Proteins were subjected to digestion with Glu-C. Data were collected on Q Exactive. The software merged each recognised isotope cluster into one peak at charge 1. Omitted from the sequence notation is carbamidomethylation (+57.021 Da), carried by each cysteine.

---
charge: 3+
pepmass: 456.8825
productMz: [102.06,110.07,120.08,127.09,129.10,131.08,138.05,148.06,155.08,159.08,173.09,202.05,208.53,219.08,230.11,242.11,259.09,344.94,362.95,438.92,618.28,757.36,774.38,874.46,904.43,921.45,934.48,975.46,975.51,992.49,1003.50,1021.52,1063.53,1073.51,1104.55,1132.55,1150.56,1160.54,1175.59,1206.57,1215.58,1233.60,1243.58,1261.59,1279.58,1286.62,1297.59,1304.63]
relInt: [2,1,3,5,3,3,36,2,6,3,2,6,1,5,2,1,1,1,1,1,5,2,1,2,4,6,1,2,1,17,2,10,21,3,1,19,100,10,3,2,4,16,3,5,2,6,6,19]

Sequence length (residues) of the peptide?
It contains 12 residues.

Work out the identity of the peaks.
- Imm-E, 102.06
- Imm-F, 120.08
- SA-CO internal, 131.08
- y1, 148.06
- b2-CH4SO, 155.08
- SA internal, 159.08
- b2, 219.08
- SAA internal, 230.11
- b3-CH4SO, 242.11
- y2-H2O, 259.09
- y5, 618.28
- y6-NH3, 757.36
- y6, 774.38
- y7-NH3, 904.43
- y7, 921.45
- y8-NH3, 975.46
- y8, 992.49
- y9, 1063.53
- y10-H2O, 1132.55
- y10, 1150.56
- y11-CH4SO, 1233.60
- y11-H2O, 1279.58
- y11, 1297.59

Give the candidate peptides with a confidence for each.
AM(+15.99)SAAFRGQREE, probability 99%

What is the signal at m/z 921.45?
That's y7 at m/z 921.45, in other words the last 7 residues (FRGQREE), charge 1+.

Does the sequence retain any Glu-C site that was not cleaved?
Cleavage did not occur after E11; the total is 1.

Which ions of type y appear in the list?
y1, y5, y6, y7, y8, y9, y10 and y11.

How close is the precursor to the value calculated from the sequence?
The deviation from the calculated m/z of 456.8823 is +0.3 ppm.